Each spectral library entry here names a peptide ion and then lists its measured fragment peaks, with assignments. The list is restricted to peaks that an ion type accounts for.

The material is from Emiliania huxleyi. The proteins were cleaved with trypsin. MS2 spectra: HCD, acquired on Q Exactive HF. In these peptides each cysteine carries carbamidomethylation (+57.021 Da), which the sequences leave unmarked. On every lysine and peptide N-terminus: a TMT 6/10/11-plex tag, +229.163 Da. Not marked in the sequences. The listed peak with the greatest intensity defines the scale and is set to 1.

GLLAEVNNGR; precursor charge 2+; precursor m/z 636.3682
- 102.055,0.017 <Imm-E>
- 112.087,0.065 <Imm-R-NH3>
- 157.109,0.031 <y_1-H2O>
- 158.093,0.237 <y_1-NH3>
- 175.119,0.235 <y_1>
- 215.114,0.040 <y_2-NH3>
- 230.170,1.000 <tag ion>
- 232.141,0.043 <y_2>
- 259.197,0.084 <a_1>
- 287.192,0.367 <b_1>
- 314.171,0.030 <int LAE>
- 329.157,0.071 <y_3-NH3>
- 346.183,0.037 <y_3>
- 372.281,0.256 <a_2>
- 400.276,0.382 <b_2>
- 443.200,0.075 <y_4-NH3>
- 460.227,0.030 <y_4>
- 485.365,0.052 <a_3>
- 513.360,0.341 <b_3>
- 556.403,0.034 <a_4>
- 559.295,0.169 <y_5>
- 584.397,0.314 <b_4>
- 685.445,0.066 <a_5>
- 688.336,0.015 <y_6>
- 713.440,0.274 <b_5>
- 759.374,0.036 <y_7>
- 784.513,0.026 <a_6>
- 812.509,0.045 <b_6>
- 872.457,0.064 <y_8>
- 926.550,0.028 <b_7>
- 985.543,0.034 <y_9>
Confidence: 99%

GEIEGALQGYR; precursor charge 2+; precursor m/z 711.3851
- 101.071,0.027 <Imm-Q>
- 102.055,0.029 <Imm-E>
- 112.087,0.038 <Imm-R-NH3>
- 136.076,0.167 <Imm-Y>
- 158.093,0.149 <y_1-NH3>
- 175.119,0.244 <y_1>
- 230.170,1.000 <tag ion>
- 242.150,0.043 <int GAL>
- 259.197,0.038 <a_1>
- 287.192,0.131 <b_1>
- 321.156,0.039 <y_2-NH3>
- 378.177,0.047 <y_3-NH3>
- 388.240,0.131 <a_2>
- 416.235,0.266 <b_2>
- 501.325,0.046 <a_3>
- 506.236,0.024 <y_4-NH3>
- 529.319,0.071 <b_3>
- 630.367,0.026 <a_4>
- 658.361,0.076 <b_4>
- 715.383,0.122 <b_5>
- 758.425,0.059 <a_6>
- 764.405,0.099 <y_7>
- 786.420,0.159 <b_6>
- 893.448,0.029 <y_8>
- 899.501,0.056 <b_7>
- 1006.531,0.052 <y_9>
- 1027.562,0.030 <b_8>
- 1084.582,0.022 <b_9>
Confidence: 99%